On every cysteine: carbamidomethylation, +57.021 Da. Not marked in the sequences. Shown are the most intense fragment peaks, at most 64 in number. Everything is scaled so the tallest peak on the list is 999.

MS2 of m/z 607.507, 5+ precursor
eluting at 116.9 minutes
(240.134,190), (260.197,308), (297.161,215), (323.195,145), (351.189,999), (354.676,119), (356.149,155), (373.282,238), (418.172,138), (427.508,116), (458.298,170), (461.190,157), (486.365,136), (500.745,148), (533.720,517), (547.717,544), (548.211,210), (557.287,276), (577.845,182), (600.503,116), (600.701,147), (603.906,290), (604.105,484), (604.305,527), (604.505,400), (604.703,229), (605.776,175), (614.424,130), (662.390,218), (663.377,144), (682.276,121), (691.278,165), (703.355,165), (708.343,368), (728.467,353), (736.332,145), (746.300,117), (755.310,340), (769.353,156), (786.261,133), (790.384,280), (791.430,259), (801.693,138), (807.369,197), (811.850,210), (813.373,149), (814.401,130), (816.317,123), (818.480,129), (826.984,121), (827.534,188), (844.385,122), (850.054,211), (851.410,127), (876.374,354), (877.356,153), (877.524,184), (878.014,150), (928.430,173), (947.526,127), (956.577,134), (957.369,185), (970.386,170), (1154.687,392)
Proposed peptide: no peptide assigned
Measured neutral mass: 3032.499 Da

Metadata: Taxon: Mus musculus. Recorded for this sample: material: primary hepatocytes; genotype: liver-specific Cluh knockout. Proteolytic enzyme: trypsin. MS2 spectra: HCD, acquired on Q Exactive.